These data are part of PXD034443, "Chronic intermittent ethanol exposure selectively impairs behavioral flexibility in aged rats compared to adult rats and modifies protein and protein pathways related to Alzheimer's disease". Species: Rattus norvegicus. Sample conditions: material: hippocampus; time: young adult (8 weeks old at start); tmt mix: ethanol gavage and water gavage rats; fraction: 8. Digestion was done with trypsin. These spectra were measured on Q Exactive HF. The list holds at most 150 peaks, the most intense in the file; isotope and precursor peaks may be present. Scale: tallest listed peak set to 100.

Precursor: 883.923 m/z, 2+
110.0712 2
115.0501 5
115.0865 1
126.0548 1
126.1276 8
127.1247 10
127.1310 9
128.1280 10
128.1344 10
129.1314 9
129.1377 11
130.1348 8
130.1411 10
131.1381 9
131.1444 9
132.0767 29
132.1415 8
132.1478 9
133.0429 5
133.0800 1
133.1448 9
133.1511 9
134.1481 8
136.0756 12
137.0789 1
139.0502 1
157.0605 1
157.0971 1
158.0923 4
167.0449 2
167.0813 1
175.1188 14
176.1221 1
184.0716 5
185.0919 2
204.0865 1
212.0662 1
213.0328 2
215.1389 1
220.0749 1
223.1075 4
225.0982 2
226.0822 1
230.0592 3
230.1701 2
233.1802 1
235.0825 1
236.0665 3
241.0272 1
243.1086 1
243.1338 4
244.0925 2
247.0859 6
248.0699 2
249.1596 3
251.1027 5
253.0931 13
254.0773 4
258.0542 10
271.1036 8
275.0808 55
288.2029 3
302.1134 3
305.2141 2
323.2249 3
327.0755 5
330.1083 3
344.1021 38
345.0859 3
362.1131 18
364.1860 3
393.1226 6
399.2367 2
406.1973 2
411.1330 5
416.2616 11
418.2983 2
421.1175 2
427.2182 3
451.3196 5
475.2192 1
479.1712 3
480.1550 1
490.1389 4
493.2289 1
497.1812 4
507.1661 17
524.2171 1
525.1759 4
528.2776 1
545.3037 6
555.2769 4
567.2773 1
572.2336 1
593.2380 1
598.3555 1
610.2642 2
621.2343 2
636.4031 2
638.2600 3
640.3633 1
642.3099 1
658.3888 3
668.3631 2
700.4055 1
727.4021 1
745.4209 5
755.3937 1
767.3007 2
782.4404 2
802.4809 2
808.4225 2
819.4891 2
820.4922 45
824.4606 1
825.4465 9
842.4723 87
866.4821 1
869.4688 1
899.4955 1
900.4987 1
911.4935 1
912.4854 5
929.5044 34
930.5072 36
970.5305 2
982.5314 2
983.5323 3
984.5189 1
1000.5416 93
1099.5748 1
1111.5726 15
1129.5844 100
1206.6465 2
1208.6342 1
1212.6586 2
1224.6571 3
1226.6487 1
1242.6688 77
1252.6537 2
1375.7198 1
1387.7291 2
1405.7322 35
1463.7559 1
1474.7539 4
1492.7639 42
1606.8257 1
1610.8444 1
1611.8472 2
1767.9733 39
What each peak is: 175.12 y1 +R, 288.20 y2 +L, 416.26 y3 +Q, 545.30 y4 +E, 658.39 y5 +L, 745.42 y6 +S, 842.47 y7 +P, 929.50 y8 +S, 1000.54 y9 +A, 1129.58 y10 +E, 1242.67 y11 +L, 1405.73 y12 +Y, 1492.76 y13 +S, 275.08 b2 +NC[Carbamidomethyl], 362.11 b3 +S, 525.18 b4 +Y, 638.26 b5 +L, 767.30 b6 +E, 158.09 y1-NH3, 399.24 y3-NH3, 528.28 y4-NH3, 824.46 y7-H2O, 825.45 y7-NH3, 911.49 y8-H2O, 912.49 y8-NH3, 982.53 y9-H2O, 1111.57 y10-H2O, 1224.66 y11-H2O, 1387.73 y12-H2O, 1474.75 y13-H2O, 258.05 b2-NH3, 344.10 b3-H2O, 345.09 b3-NH3, 507.17 b4-H2O, 621.23 b5-NH3, 247.09 a2, 497.18 a4, 610.26 a5, 157.10 internal SP-CO, 167.08 internal SP-H2O, 185.09 internal SP, 215.14 internal LE-CO, 220.07 internal C[Carbamidomethyl]S-CO, 223.11 internal SY-CO, 230.06 internal C[Carbamidomethyl]S-H2O, 243.13 internal LE, 248.07 internal C[Carbamidomethyl]S, 251.10 internal SY, 364.19 internal SYL, 393.12 internal C[Carbamidomethyl]SY-H2O, 406.20 internal YLE, 411.13 internal C[Carbamidomethyl]SY, 427.22 internal PSLE, 493.23 internal SYLE, 524.22 internal C[Carbamidomethyl]SYL, 555.28 internal PSLEQ, 668.36 internal PSLEQL, 133.04 imm C(cam), 136.08 imm Y, 126.13 reporter, 127.12 reporter, 127.13 reporter, 128.13 reporter, 128.13 reporter, 129.13 reporter, 129.14 reporter, 130.13 reporter, 130.14 reporter, 131.14 reporter, 131.14 reporter, 132.14 reporter, 132.15 reporter, 133.14 reporter, 133.15 reporter, 134.15 reporter, 137.08 imm Y iso1, 176.12 y1 iso1, 930.51 y8 iso1
Top hit: NC[Carbamidomethyl]SYLEASPSLEQLR 0.99
Calculated mass: 1765.8305 Da
Intensity explained: 79%
Bonds covered: 13 of 14
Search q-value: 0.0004
Precursor neutral mass: 1765.831 Da
Residues whose order the peaks leave open: N1-C2